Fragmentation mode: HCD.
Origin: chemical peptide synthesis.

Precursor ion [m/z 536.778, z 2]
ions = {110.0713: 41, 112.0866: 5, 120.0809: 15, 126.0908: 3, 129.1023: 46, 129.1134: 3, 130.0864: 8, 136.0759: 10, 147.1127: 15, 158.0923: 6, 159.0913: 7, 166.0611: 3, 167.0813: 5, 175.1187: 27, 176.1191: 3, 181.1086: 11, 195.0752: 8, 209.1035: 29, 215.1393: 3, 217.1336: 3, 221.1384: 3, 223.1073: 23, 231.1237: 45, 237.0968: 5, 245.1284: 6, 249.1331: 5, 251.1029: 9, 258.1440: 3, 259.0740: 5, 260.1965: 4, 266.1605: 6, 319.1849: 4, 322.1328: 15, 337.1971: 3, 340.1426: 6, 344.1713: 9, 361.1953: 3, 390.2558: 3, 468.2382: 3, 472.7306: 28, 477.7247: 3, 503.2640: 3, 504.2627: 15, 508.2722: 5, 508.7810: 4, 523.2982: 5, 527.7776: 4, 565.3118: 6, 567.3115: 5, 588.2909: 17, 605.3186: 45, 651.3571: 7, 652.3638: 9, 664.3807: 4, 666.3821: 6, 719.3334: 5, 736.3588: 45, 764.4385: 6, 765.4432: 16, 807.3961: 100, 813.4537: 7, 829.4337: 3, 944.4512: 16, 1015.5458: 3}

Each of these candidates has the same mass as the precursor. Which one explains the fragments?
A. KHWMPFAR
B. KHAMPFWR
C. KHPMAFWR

Select B (KHAMPFWR).

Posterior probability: 99%
Peak identities:
- y1 +R, 175.1187
- y2 +W, 361.1953
- y4 +PF, 605.3186
- y5 +M, 736.3588
- y6 +A, 807.3961
- y7 +H, 944.4512
- y7++, 472.7306
- b2 +KH, 266.1605
- b3 +A, 337.1971
- b4 +M, 468.2382
- y1-NH3, 158.0923
- y2-NH3, 344.1713
- y4-NH3, 588.2909
- y5-NH3, 719.3334
- b2-NH3, 249.1331
- b3-H2O, 319.1849
- precursor-H2O++, 527.7776
- internal-HA-CO, 181.1086
- internal-HA, 209.1035
- internal-PF-CO, 217.1336
- internal-PF, 245.1284
- internal-HAM, 340.1426
- Imm-H, 110.0713
- Imm-R-NH3, 112.0866
- Imm-F, 120.0809
- Imm-R, 129.1134
- Imm-W, 159.0913